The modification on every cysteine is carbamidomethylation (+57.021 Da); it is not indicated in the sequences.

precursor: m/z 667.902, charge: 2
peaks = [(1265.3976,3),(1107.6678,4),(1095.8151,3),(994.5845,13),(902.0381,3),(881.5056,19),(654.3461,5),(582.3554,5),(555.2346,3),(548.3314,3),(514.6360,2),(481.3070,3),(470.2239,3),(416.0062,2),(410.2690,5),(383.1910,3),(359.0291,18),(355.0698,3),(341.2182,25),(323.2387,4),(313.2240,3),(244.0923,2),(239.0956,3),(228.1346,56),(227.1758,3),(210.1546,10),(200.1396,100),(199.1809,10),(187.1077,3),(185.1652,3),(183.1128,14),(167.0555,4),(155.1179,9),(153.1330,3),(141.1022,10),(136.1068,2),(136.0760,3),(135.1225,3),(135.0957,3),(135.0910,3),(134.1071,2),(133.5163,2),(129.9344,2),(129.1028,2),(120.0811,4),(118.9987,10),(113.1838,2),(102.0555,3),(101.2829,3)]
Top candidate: NILIAVETASLGK(+6), probability 50%; else NILIAVETASIGK(+6), probability 50%
The I/L forms fit the peaks equally well.
Assignments (top candidate): 200.1396 [a2] | 228.1346 [b2] | 341.2182 [b3] | 881.5056 [y9] | 994.5845 [y10] | 199.1809 [IL-CO internal] | 210.1546 [y2] | 582.3554 [y6] | 410.2690 [y4] | 1107.6678 [y11] | 323.2387 [y3] | 313.2240 [a3] | 481.3070 [y5] | 153.1330 [y1] | 227.1758 [IL internal] | 135.1225 [y1-H2O] | 102.0555 [Imm-E] | 136.1068 [y1-NH3]

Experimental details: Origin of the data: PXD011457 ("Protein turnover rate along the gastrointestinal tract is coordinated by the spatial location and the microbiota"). The sample analysed here came from Mus musculus. Experimental condition: treatment: germ-free. Protein digestion was performed with trypsin. Frag. method: HCD.